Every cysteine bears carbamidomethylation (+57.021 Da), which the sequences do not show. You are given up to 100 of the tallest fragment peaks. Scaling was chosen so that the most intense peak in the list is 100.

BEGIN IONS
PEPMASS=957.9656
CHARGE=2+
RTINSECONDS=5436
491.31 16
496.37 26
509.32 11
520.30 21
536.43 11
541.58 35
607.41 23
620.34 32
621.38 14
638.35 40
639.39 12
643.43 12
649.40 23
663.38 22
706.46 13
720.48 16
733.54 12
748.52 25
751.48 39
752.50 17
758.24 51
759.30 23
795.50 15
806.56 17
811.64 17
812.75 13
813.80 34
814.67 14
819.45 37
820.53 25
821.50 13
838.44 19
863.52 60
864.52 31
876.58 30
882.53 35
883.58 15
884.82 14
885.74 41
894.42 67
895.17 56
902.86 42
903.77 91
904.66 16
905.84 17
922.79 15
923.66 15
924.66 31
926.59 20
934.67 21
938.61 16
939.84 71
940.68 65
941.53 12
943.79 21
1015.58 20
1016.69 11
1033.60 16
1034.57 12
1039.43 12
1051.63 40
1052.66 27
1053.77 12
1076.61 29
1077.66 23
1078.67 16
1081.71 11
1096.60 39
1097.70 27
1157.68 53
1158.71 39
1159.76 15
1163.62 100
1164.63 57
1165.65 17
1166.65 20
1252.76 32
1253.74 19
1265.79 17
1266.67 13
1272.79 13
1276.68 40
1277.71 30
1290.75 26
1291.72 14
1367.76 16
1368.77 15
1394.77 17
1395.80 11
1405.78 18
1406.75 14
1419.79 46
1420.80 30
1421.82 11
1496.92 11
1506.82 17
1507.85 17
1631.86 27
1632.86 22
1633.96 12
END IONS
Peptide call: (+27.99)-VPGHEDGVTISGLEPDHK
Reliability: moderate
Also possible: -
Measured neutral mass: 1913.917 Da
Fragment matches:
496.37: y4
795.50: y7
882.53: y8
1096.60: y10
1252.76: y12
1367.76: y13
1496.92: y14
894.42: y17++
663.38: b6
819.45: b8
1033.60: b10
1290.75: b13
1419.79: b14
1631.86: b16
607.41: y5-H2O
1015.58: b10-H2O
1272.79: b13-H2O
520.30: a5
720.48: b7 or y6-H2O
883.58: y8 isotope
1016.69: b10-H2O isotope
1034.57: b10 isotope
1097.70: y10 isotope
1253.74: y12 isotope
1291.72: b13 isotope
1368.77: y13 isotope
1420.80: b14 isotope
1632.86: b16 isotope

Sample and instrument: Sampled organism(s): Homo sapiens. Sample conditions: material: carotid atherosclerotic plaque tissue; clinical group: carotid atherosclerosis; method: SDS-PAGE in-gel tryptic digest, label-free LC-MS/MS; fraction: gel band 1. The proteins underwent trypsin digestion. Fragmentation type: CID. MS2 resolution: low (0.5 m/z tolerance).